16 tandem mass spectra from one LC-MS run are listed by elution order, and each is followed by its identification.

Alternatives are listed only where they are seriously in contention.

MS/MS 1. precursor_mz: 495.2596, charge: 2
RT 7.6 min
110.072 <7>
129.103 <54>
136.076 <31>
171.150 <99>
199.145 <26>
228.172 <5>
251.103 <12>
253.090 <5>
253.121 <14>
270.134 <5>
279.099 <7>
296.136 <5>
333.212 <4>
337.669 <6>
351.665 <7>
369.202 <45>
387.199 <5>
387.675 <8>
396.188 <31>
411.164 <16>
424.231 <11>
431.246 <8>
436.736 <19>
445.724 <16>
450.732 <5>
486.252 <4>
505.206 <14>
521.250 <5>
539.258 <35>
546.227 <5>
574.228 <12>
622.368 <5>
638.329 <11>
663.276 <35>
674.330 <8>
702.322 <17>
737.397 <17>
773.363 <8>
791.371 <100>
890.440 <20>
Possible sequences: {"VVKGTHDYA": 0.99}
Molecular formula: C44H68N12O14; Mass error: +6.9 ppm; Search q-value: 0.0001
Peak annotations:
110.072 <7> = imm. H
129.103 <54> = ?
136.076 <31> = imm. Y
171.150 <99> = a2
199.145 <26> = b2
228.172 <5> = internal-VK
251.103 <12> = internal-DY-CO
253.090 <5> = ?
253.121 <14> = y2
270.134 <5> = ?
279.099 <7> = internal-DY
296.136 <5> = internal-GTH
333.212 <4> = ?
337.669 <6> = ?
351.665 <7> = ?
369.202 <45> = b7 2+
387.199 <5> = ?
387.675 <8> = y7-NH3 2+
396.188 <31> = y7 2+
411.164 <16> = internal-GTHD
424.231 <11> = internal-KGTH
431.246 <8> = ?
436.736 <19> = ?
445.724 <16> = y8 2+
450.732 <5> = b8 2+
486.252 <4> = p-H2O 2+
505.206 <14> = y4
521.250 <5> = ?
539.258 <35> = ?
546.227 <5> = ?
574.228 <12> = ?
622.368 <5> = b6
638.329 <11> = ?
663.276 <35> = y6
674.330 <8> = ?
702.322 <17> = ?
737.397 <17> = b7
773.363 <8> = y7-H2O
791.371 <100> = y7
890.440 <20> = y8

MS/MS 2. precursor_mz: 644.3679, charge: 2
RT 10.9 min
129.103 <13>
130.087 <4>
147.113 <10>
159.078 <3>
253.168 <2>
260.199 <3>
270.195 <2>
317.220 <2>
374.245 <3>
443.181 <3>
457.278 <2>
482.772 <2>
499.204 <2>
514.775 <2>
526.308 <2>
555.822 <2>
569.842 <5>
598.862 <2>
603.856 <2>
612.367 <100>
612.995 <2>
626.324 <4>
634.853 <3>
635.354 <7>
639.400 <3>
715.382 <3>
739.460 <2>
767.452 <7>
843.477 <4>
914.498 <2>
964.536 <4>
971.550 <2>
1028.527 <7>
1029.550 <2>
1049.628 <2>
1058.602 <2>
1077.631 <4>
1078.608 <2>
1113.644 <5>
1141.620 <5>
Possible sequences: {"IRQQLQM(ox)GGIK": 0.99}
Molecular formula: C54H98N18O16S; Mass error: +6.5 ppm; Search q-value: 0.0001
Peak annotations:
129.103 <13> = y1-H2O
130.087 <4> = y1-NH3
147.113 <10> = y1
159.078 <3> = ?
253.168 <2> = b2-NH3
260.199 <3> = y2
270.195 <2> = b2
317.220 <2> = y3
374.245 <3> = y4
443.181 <3> = ?
457.278 <2> = y5-CH4SO
482.772 <2> = ?
499.204 <2> = ?
514.775 <2> = b9 2+
526.308 <2> = b4
555.822 <2> = ?
569.842 <5> = ?
598.862 <2> = ?
603.856 <2> = ?
612.367 <100> = p-CH4SO 2+
612.995 <2> = ?
626.324 <4> = ?
634.853 <3> = ?
635.354 <7> = p-H2O 2+
639.400 <3> = b5
715.382 <3> = ?
739.460 <2> = a6
767.452 <7> = b6
843.477 <4> = ?
914.498 <2> = b7
964.536 <4> = b9-CH4SO
971.550 <2> = ?
1028.527 <7> = b9
1029.550 <2> = ?
1049.628 <2> = ?
1058.602 <2> = ?
1077.631 <4> = b10-CH4SO
1078.608 <2> = ?
1113.644 <5> = ?
1141.620 <5> = b10

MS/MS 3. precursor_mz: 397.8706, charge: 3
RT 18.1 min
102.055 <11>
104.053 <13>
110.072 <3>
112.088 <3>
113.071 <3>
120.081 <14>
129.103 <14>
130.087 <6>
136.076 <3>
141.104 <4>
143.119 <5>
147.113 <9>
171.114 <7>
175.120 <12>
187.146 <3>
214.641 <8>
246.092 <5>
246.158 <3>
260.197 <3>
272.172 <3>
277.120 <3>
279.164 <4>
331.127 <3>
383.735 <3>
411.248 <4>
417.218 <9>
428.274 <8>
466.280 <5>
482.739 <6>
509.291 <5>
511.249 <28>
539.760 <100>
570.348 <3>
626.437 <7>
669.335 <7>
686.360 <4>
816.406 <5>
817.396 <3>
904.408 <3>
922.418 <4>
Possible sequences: {"LGGMFEEPRR": 0.99}
Molecular formula: C51H82N16O15S; Mass error: +2.8 ppm; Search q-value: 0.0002
Peak annotations:
102.055 <11> = imm. E
104.053 <13> = imm. M
110.072 <3> = ?
112.088 <3> = imm. R-NH3
113.071 <3> = ?
120.081 <14> = imm. F
129.103 <14> = ?
130.087 <6> = ?
136.076 <3> = ?
141.104 <4> = ?
143.119 <5> = a2
147.113 <9> = ?
171.114 <7> = b2
175.120 <12> = y1
187.146 <3> = ?
214.641 <8> = y3 2+
246.092 <5> = internal-GGM
246.158 <3> = ?
260.197 <3> = ?
272.172 <3> = ?
277.120 <3> = internal-FE
279.164 <4> = y4 2+
331.127 <3> = ?
383.735 <3> = ?
411.248 <4> = y3-NH3
417.218 <9> = y6 2+
428.274 <8> = y3
466.280 <5> = ?
482.739 <6> = y7 2+
509.291 <5> = ?
511.249 <28> = y8 2+
539.760 <100> = y9 2+
570.348 <3> = ?
626.437 <7> = ?
669.335 <7> = y5-NH3
686.360 <4> = y5
816.406 <5> = y6-NH3
817.396 <3> = ?
904.408 <3> = ?
922.418 <4> = ?

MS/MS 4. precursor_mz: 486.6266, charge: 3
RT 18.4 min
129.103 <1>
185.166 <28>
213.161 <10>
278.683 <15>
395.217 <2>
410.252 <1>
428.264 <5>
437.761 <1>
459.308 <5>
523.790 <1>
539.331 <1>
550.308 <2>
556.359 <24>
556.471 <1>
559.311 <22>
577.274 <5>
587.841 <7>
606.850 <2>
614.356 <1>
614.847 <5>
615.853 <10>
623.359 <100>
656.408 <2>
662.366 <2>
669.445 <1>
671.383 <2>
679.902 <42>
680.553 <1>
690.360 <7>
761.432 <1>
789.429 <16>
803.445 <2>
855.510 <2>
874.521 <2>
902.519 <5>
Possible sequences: {"VLAYRGEIPGVRK": 0.99}
Molecular formula: C66H112N20O17; Mass error: +4.5 ppm; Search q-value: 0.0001
Peak annotations:
129.103 <1> = y1-H2O
185.166 <28> = a2
213.161 <10> = b2
278.683 <15> = y5 2+
395.217 <2> = b7 2+
410.252 <1> = internal-PGVR
428.264 <5> = ?
437.761 <1> = ?
459.308 <5> = y4
523.790 <1> = ?
539.331 <1> = y5-NH3
550.308 <2> = ?
556.359 <24> = y5
556.471 <1> = ?
559.311 <22> = ?
577.274 <5> = ?
587.841 <7> = y10 2+
606.850 <2> = ?
614.356 <1> = y11-H2O 2+
614.847 <5> = y11-NH3 2+
615.853 <10> = ?
623.359 <100> = y11 2+
656.408 <2> = ?
662.366 <2> = ?
669.445 <1> = y6
671.383 <2> = y12-NH3 2+
679.902 <42> = y12 2+
680.553 <1> = ?
690.360 <7> = ?
761.432 <1> = a7
789.429 <16> = b7
803.445 <2> = ?
855.510 <2> = y8
874.521 <2> = a8
902.519 <5> = b8

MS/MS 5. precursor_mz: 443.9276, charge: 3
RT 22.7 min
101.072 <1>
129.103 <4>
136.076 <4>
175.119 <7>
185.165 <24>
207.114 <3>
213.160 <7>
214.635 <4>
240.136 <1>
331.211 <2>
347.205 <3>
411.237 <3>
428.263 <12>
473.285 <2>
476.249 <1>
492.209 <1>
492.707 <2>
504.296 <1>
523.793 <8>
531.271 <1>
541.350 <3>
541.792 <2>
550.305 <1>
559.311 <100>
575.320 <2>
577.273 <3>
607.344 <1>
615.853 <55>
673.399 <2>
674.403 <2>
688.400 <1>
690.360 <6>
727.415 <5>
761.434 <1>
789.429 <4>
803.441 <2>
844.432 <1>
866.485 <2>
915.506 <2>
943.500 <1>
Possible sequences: {"VLAYRGEIPGVR": 0.99}
Molecular formula: C60H100N18O16; Mass error: +3.4 ppm; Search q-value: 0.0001
Peak annotations:
101.072 <1> = ?
129.103 <4> = ?
136.076 <4> = imm. Y
175.119 <7> = y1
185.165 <24> = a2
207.114 <3> = ?
213.160 <7> = b2
214.635 <4> = y4 2+
240.136 <1> = ?
331.211 <2> = y3
347.205 <3> = ?
411.237 <3> = y4-NH3
428.263 <12> = y4
473.285 <2> = ?
476.249 <1> = ?
492.209 <1> = ?
492.707 <2> = ?
504.296 <1> = internal-LAYR
523.793 <8> = y9 2+
531.271 <1> = ?
541.350 <3> = y5
541.792 <2> = ?
550.305 <1> = y10-H2O 2+
559.311 <100> = y10 2+
575.320 <2> = ?
577.273 <3> = ?
607.344 <1> = y11-NH3 2+
615.853 <55> = y11 2+
673.399 <2> = ?
674.403 <2> = ?
688.400 <1> = ?
690.360 <6> = ?
727.415 <5> = y7
761.434 <1> = a7
789.429 <4> = b7
803.441 <2> = ?
844.432 <1> = ?
866.485 <2> = y8-NH3
915.506 <2> = ?
943.500 <1> = ?
Probable second peptide in the scan: AYDHHMLDQSAQKIVETAR (5+), giving y3 347.205, y4 476.249, y5 575.320, y6 688.400

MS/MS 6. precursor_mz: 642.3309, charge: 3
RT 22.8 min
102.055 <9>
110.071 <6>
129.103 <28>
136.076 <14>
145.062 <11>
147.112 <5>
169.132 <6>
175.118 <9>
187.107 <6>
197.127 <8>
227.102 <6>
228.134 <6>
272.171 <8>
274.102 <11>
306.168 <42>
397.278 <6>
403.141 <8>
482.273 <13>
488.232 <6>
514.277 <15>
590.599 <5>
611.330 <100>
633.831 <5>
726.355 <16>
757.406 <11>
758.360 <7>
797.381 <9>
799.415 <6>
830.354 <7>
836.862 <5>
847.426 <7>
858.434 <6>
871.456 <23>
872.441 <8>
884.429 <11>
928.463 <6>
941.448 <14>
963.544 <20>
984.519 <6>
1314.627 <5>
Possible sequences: {"SGEEIKINVGSADPANAPR": 0.90}
Molecular formula: C80H133N25O30; Mass error: +3.0 ppm; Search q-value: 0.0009
Peak annotations:
102.055 <9> = imm. E
110.071 <6> = ?
129.103 <28> = ?
136.076 <14> = ?
145.062 <11> = b2
147.112 <5> = ?
169.132 <6> = ?
175.118 <9> = y1
187.107 <6> = ?
197.127 <8> = ?
227.102 <6> = ?
228.134 <6> = ?
272.171 <8> = y2
274.102 <11> = b3
306.168 <42> = ?
397.278 <6> = ?
403.141 <8> = b4
482.273 <13> = ?
488.232 <6> = ?
514.277 <15> = b10 2+
590.599 <5> = ?
611.330 <100> = ?
633.831 <5> = ?
726.355 <16> = b15-NH3 2+
757.406 <11> = b7
758.360 <7> = ?
797.381 <9> = ?
799.415 <6> = ?
830.354 <7> = ?
836.862 <5> = ?
847.426 <7> = ?
858.434 <6> = ?
871.456 <23> = b8
872.441 <8> = ?
884.429 <11> = ?
928.463 <6> = ?
941.448 <14> = ?
963.544 <20> = ?
984.519 <6> = ?
1314.627 <5> = ?

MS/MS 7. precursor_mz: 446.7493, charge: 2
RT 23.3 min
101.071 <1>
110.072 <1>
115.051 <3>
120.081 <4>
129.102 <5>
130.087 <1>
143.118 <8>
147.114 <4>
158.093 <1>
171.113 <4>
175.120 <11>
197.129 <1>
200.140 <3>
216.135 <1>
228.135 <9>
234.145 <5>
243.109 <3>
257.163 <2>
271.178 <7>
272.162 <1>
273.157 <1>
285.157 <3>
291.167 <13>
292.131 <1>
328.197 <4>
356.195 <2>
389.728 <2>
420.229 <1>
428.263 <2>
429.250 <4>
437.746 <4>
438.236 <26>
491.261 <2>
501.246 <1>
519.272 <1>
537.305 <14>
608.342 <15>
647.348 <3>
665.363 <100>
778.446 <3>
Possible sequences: {"GGIGAVFGSK": 0.99}
Molecular formula: C40H65N11O12; Mass error: +2.9 ppm; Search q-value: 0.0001
Peak annotations:
101.071 <1> = ?
110.072 <1> = ?
115.051 <3> = b2
120.081 <4> = imm. F
129.102 <5> = y1-H2O
130.087 <1> = y1-NH3
143.118 <8> = internal-GI-CO
147.114 <4> = y1
158.093 <1> = ?
171.113 <4> = internal-GI
175.120 <11> = ?
197.129 <1> = ?
200.140 <3> = a3
216.135 <1> = y2-H2O
228.135 <9> = b3
234.145 <5> = y2
243.109 <3> = ?
257.163 <2> = a4
271.178 <7> = ?
272.162 <1> = ?
273.157 <1> = y3-H2O
285.157 <3> = b4
291.167 <13> = y3
292.131 <1> = internal-FGS
328.197 <4> = a5
356.195 <2> = b5
389.728 <2> = y8 2+
420.229 <1> = y4-H2O
428.263 <2> = ?
429.250 <4> = ?
437.746 <4> = p-H2O 2+
438.236 <26> = y4
491.261 <2> = ?
501.246 <1> = ?
519.272 <1> = ?
537.305 <14> = y5
608.342 <15> = y6
647.348 <3> = y7-H2O
665.363 <100> = y7
778.446 <3> = y8

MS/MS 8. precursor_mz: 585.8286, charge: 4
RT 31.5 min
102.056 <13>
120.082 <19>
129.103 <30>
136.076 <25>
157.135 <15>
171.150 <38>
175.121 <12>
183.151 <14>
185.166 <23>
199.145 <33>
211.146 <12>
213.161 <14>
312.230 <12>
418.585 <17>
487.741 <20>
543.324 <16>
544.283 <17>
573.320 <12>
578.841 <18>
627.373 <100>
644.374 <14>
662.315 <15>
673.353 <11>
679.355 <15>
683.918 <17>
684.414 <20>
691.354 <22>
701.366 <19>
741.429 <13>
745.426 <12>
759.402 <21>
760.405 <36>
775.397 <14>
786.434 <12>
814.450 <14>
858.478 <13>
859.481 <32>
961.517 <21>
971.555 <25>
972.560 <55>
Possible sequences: {"GYRGEKPADLPALVEAIGRTAR": 0.90}
Molecular formula: C102H170N32O31; Mass error: +6.1 ppm; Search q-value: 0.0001
Peak annotations:
102.056 <13> = imm. E
120.082 <19> = ?
129.103 <30> = ?
136.076 <25> = imm. Y
157.135 <15> = ?
171.150 <38> = ?
175.121 <12> = y1
183.151 <14> = ?
185.166 <23> = ?
199.145 <33> = ?
211.146 <12> = ?
213.161 <14> = ?
312.230 <12> = ?
418.585 <17> = y12 3+
487.741 <20> = b9 2+
543.324 <16> = y10 2+
544.283 <17> = b10 2+
573.320 <12> = ?
578.841 <18> = y11 2+
627.373 <100> = y12 2+
644.374 <14> = ?
662.315 <15> = ?
673.353 <11> = b6-H2O
679.355 <15> = ?
683.918 <17> = y13 2+
684.414 <20> = y13 2+ 13C
691.354 <22> = b6
701.366 <19> = ?
741.429 <13> = y14 2+
745.426 <12> = ?
759.402 <21> = ?
760.405 <36> = ?
775.397 <14> = ?
786.434 <12> = ?
814.450 <14> = ?
858.478 <13> = ?
859.481 <32> = ?
961.517 <21> = ?
971.555 <25> = ?
972.560 <55> = y9
Probable second peptide in the scan: VVLVDADIGLR (2+), giving b2 199.145, b3 312.230, y6 644.374, y7 759.402, y9 971.555

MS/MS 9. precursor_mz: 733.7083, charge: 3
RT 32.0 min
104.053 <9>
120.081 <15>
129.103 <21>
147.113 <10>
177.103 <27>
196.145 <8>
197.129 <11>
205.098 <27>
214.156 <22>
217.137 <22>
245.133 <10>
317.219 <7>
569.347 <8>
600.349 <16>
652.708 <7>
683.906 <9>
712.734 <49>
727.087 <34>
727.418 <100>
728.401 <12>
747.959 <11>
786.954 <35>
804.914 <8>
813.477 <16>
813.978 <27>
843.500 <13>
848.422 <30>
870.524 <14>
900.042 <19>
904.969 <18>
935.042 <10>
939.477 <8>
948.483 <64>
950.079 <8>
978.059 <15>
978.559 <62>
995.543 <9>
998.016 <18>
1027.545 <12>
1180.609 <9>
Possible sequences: {"GFVSLSDEAIYWDRKDGIK": 0.90}
Molecular formula: C100H151N25O31; Mass error: +1.0 ppm; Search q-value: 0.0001
Peak annotations:
104.053 <9> = ?
120.081 <15> = imm. F
129.103 <21> = y1-H2O
147.113 <10> = y1
177.103 <27> = a2
196.145 <8> = ?
197.129 <11> = ?
205.098 <27> = b2
214.156 <22> = ?
217.137 <22> = ?
245.133 <10> = ?
317.219 <7> = y3
569.347 <8> = ?
600.349 <16> = ?
652.708 <7> = ?
683.906 <9> = ?
712.734 <49> = ?
727.087 <34> = ?
727.418 <100> = ?
728.401 <12> = ?
747.959 <11> = ?
786.954 <35> = ?
804.914 <8> = y13 2+
813.477 <16> = ?
813.978 <27> = ?
843.500 <13> = ?
848.422 <30> = y14 2+
870.524 <14> = ?
900.042 <19> = ?
904.969 <18> = y15 2+
935.042 <10> = ?
939.477 <8> = y16-H2O 2+
948.483 <64> = y16 2+
950.079 <8> = ?
978.059 <15> = ?
978.559 <62> = ?
995.543 <9> = ?
998.016 <18> = y17 2+
1027.545 <12> = ?
1180.609 <9> = y9

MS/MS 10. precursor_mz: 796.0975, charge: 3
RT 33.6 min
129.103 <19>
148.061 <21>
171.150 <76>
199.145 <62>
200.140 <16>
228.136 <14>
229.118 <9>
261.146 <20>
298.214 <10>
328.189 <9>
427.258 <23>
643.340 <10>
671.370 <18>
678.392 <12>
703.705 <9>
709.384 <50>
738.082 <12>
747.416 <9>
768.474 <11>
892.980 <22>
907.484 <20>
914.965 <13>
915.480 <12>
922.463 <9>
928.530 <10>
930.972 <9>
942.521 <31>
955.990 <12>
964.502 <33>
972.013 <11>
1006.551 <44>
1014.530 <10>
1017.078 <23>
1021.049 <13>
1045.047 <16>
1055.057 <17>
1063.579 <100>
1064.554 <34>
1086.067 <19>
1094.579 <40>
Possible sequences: {"VVVEVKSELEKMREQVQNIE": 0.90}
Molecular formula: C102H176N28O35S; Mass error: +5.6 ppm; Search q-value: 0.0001
Peak annotations:
129.103 <19> = ?
148.061 <21> = y1
171.150 <76> = a2
199.145 <62> = b2
200.140 <16> = internal-QV-CO
228.136 <14> = internal-QV
229.118 <9> = internal-VE
261.146 <20> = y2
298.214 <10> = b3
328.189 <9> = internal-VVE
427.258 <23> = b4
643.340 <10> = ?
671.370 <18> = ?
678.392 <12> = ?
703.705 <9> = ?
709.384 <50> = ?
738.082 <12> = ?
747.416 <9> = ?
768.474 <11> = ?
892.980 <22> = b15 2+
907.484 <20> = ?
914.965 <13> = ?
915.480 <12> = ?
922.463 <9> = y15-NH3 2+
928.530 <10> = ?
930.972 <9> = y15 2+
942.521 <31> = b16 2+
955.990 <12> = ?
964.502 <33> = ?
972.013 <11> = y16-NH3 2+
1006.551 <44> = b17 2+
1014.530 <10> = ?
1017.078 <23> = ?
1021.049 <13> = ?
1045.047 <16> = y17 2+
1055.057 <17> = b18-NH3 2+
1063.579 <100> = b18 2+
1064.554 <34> = ?
1086.067 <19> = y18-NH3 2+
1094.579 <40> = y18 2+

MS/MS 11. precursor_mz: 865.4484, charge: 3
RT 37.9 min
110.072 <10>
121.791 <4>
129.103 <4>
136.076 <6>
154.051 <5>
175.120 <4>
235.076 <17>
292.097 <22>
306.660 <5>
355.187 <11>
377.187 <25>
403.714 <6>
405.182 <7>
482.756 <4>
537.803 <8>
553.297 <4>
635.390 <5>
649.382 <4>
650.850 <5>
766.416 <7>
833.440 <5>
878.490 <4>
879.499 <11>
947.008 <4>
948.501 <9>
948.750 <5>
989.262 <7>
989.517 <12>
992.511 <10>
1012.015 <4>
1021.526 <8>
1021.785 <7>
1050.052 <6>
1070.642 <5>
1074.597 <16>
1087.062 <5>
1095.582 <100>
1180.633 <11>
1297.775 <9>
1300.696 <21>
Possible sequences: {"SM(ox)GIPAENIFVAENGQVLEFTRR": 0.90}
Molecular formula: C113H180N32O36S; Mass error: +10.6 ppm; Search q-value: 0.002
Peak annotations:
110.072 <10> = ?
121.791 <4> = ?
129.103 <4> = ?
136.076 <6> = ?
154.051 <5> = ?
175.120 <4> = y1
235.076 <17> = b2
292.097 <22> = b3
306.660 <5> = ?
355.187 <11> = ?
377.187 <25> = a4
403.714 <6> = ?
405.182 <7> = b4
482.756 <4> = ?
537.803 <8> = ?
553.297 <4> = ?
635.390 <5> = ?
649.382 <4> = ?
650.850 <5> = ?
766.416 <7> = ?
833.440 <5> = y14 2+
878.490 <4> = ?
879.499 <11> = ?
947.008 <4> = y16 2+
948.501 <9> = ?
948.750 <5> = ?
989.262 <7> = ?
989.517 <12> = ?
992.511 <10> = ?
1012.015 <4> = ?
1021.526 <8> = ?
1021.785 <7> = ?
1050.052 <6> = ?
1070.642 <5> = ?
1074.597 <16> = ?
1087.062 <5> = y19-NH3 2+
1095.582 <100> = y19 2+
1180.633 <11> = y21 2+
1297.775 <9> = ?
1300.696 <21> = ?

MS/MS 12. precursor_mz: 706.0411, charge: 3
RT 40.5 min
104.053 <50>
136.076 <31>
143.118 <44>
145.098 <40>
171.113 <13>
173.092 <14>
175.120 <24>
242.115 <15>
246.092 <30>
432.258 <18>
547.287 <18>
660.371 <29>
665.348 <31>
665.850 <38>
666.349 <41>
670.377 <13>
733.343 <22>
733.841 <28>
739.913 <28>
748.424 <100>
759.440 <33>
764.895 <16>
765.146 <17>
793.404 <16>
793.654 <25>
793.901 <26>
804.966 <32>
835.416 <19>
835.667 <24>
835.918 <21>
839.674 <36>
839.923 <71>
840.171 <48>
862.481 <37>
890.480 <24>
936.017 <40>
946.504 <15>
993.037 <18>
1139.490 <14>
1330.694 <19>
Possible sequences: {"MNFDLPEELQDIRRLAR": 0.90}
Molecular formula: C91H150N28O28S; Mass error: +5.6 ppm; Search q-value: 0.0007
Peak annotations:
104.053 <50> = imm. M
136.076 <31> = ?
143.118 <44> = ?
145.098 <40> = ?
171.113 <13> = ?
173.092 <14> = ?
175.120 <24> = y1
242.115 <15> = ?
246.092 <30> = b2
432.258 <18> = ?
547.287 <18> = ?
660.371 <29> = ?
665.348 <31> = ?
665.850 <38> = ?
666.349 <41> = ?
670.377 <13> = ?
733.343 <22> = ?
733.841 <28> = ?
739.913 <28> = y12-NH3 2+
748.424 <100> = y12 2+
759.440 <33> = ?
764.895 <16> = ?
765.146 <17> = ?
793.404 <16> = ?
793.654 <25> = ?
793.901 <26> = ?
804.966 <32> = y13 2+
835.416 <19> = ?
835.667 <24> = ?
835.918 <21> = ?
839.674 <36> = ?
839.923 <71> = ?
840.171 <48> = ?
862.481 <37> = y14 2+
890.480 <24> = ?
936.017 <40> = y15 2+
946.504 <15> = ?
993.037 <18> = y16 2+
1139.490 <14> = ?
1330.694 <19> = ?

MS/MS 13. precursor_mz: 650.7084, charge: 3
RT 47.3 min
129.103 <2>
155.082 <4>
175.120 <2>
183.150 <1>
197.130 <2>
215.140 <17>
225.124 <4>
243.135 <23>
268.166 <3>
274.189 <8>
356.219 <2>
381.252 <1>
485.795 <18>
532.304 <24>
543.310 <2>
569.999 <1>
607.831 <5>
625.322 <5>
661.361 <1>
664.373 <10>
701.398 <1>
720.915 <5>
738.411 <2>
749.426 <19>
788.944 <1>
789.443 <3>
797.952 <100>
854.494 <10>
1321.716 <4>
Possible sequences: {"ELLPGLLEDLRAAGVEVR": 0.99}
Molecular formula: C86H148N24O27; Mass error: +4.5 ppm; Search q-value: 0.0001
Peak annotations:
129.103 <2> = ?
155.082 <4> = internal-PG
175.120 <2> = y1
183.150 <1> = ?
197.130 <2> = ?
215.140 <17> = a2
225.124 <4> = b2-H2O
243.135 <23> = b2
268.166 <3> = internal-LPG
274.189 <8> = y2
356.219 <2> = b3
381.252 <1> = internal-LLPG
485.795 <18> = y9 2+
532.304 <24> = y15 3+
543.310 <2> = y10 2+
569.999 <1> = y16 3+
607.831 <5> = y11 2+
625.322 <5> = internal-PGLLED
661.361 <1> = ?
664.373 <10> = y12 2+
701.398 <1> = y7
720.915 <5> = y13 2+
738.411 <2> = ?
749.426 <19> = y14 2+
788.944 <1> = y15-H2O 2+
789.443 <3> = y15-NH3 2+
797.952 <100> = y15 2+
854.494 <10> = y16 2+
1321.716 <4> = ?

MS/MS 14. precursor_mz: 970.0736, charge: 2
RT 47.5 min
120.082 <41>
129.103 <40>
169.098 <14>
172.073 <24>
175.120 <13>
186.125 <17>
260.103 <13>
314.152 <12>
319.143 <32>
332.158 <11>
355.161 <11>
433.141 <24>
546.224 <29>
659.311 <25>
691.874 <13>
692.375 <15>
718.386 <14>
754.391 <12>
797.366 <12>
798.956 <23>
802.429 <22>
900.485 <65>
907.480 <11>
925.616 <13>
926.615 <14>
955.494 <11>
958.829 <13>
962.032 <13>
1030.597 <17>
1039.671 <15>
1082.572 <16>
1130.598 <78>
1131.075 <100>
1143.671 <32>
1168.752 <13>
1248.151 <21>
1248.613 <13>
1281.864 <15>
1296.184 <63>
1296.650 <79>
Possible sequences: {"DMDALILKNPSIALALLK": 0.90}
Molecular formula: C88H155N21O25S; Mass error: +5.3 ppm; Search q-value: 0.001
Peak annotations:
120.082 <41> = ?
129.103 <40> = y1-H2O
169.098 <14> = ?
172.073 <24> = ?
175.120 <13> = ?
186.125 <17> = ?
260.103 <13> = ?
314.152 <12> = ?
319.143 <32> = ?
332.158 <11> = ?
355.161 <11> = ?
433.141 <24> = b4
546.224 <29> = b5
659.311 <25> = b6
691.874 <13> = b13 2+
692.375 <15> = b13 2+ 13C
718.386 <14> = ?
754.391 <12> = b7-H2O
797.366 <12> = ?
798.956 <23> = ?
802.429 <22> = ?
900.485 <65> = b8
907.480 <11> = ?
925.616 <13> = y9
926.615 <14> = y9 13C
955.494 <11> = ?
958.829 <13> = ?
962.032 <13> = ?
1030.597 <17> = ?
1039.671 <15> = y10
1082.572 <16> = ?
1130.598 <78> = ?
1131.075 <100> = ?
1143.671 <32> = ?
1168.752 <13> = ?
1248.151 <21> = ?
1248.613 <13> = ?
1281.864 <15> = ?
1296.184 <63> = ?
1296.650 <79> = ?

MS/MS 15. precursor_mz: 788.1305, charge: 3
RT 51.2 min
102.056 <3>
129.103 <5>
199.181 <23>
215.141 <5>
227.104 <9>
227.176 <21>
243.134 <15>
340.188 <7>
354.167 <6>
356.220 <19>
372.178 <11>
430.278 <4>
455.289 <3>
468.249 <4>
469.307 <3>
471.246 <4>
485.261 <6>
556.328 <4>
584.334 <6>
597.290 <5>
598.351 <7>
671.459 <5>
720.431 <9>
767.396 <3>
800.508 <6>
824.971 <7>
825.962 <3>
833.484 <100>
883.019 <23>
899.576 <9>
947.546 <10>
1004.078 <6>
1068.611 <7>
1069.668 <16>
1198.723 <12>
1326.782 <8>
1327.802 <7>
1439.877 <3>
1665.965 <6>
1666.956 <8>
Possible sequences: {"LLELEVPELQEGLVELKAIAR": 0.99}
Molecular formula: C107H184N26O33; Mass error: +7.5 ppm; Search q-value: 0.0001
Peak annotations:
102.056 <3> = imm. E
129.103 <5> = ?
199.181 <23> = a2
215.141 <5> = internal-LE-CO
227.104 <9> = internal-PE
227.176 <21> = b2
243.134 <15> = internal-LE
340.188 <7> = internal-PEL
354.167 <6> = internal-ELE-H2O
356.220 <19> = b3
372.178 <11> = internal-ELE
430.278 <4> = y4
455.289 <3> = internal-LVEL
468.249 <4> = internal-PELQ
469.307 <3> = b4
471.246 <4> = internal-ELEV
485.261 <6> = internal-LELE
556.328 <4> = ?
584.334 <6> = ?
597.290 <5> = internal-PELQE
598.351 <7> = b5
671.459 <5> = y6
720.431 <9> = y13 2+
767.396 <3> = ?
800.508 <6> = y7
824.971 <7> = y15-NH3 2+
825.962 <3> = ?
833.484 <100> = y15 2+
883.019 <23> = y16 2+
899.576 <9> = y8
947.546 <10> = y17 2+
1004.078 <6> = y18 2+
1068.611 <7> = y19 2+
1069.668 <16> = y10
1198.723 <12> = y11
1326.782 <8> = y12
1327.802 <7> = ?
1439.877 <3> = y13
1665.965 <6> = y15
1666.956 <8> = y15 13C

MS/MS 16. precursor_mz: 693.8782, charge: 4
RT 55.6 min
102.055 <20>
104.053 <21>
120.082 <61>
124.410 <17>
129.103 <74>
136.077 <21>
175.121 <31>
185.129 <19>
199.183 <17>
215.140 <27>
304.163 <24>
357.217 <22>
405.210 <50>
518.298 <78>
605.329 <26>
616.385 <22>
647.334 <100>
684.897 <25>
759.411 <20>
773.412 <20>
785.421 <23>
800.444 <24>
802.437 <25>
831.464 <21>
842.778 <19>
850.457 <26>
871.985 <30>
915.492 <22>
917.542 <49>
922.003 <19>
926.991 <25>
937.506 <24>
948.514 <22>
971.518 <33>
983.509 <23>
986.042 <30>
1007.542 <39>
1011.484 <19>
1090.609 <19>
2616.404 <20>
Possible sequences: {"ALKTATDTPMEVARTLLEALEITER": 0.90}
Molecular formula: C119H206N32O41S; Mass error: +3.5 ppm; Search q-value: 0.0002
Peak annotations:
102.055 <20> = imm. E
104.053 <21> = imm. M
120.082 <61> = ?
124.410 <17> = ?
129.103 <74> = ?
136.077 <21> = ?
175.121 <31> = y1
185.129 <19> = b2
199.183 <17> = ?
215.140 <27> = internal-TL
304.163 <24> = y2
357.217 <22> = ?
405.210 <50> = y3
518.298 <78> = y4
605.329 <26> = ?
616.385 <22> = ?
647.334 <100> = y5
684.897 <25> = ?
759.411 <20> = ?
773.412 <20> = ?
785.421 <23> = ?
800.444 <24> = ?
802.437 <25> = b8
831.464 <21> = y7
842.778 <19> = ?
850.457 <26> = b16 2+
871.985 <30> = y15 2+
915.492 <22> = ?
917.542 <49> = ?
922.003 <19> = ?
926.991 <25> = ?
937.506 <24> = y16 2+
948.514 <22> = ?
971.518 <33> = b18 2+
983.509 <23> = ?
986.042 <30> = y17 2+
1007.542 <39> = ?
1011.484 <19> = ?
1090.609 <19> = ?
2616.404 <20> = ?

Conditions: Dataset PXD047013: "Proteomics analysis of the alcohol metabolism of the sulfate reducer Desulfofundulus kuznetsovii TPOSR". Sample: Desulfofundulus sp. TPOSR. Experimental condition: strain: TPOSR (DSM 110707); genome: GCF_011393055.1; material: cells; treatment: lactate (20 mM) as electron donor; time: mid-exponential phase. Protein cleavage by trypsin. Run on Orbitrap Exploris 480, fragmented with HCD.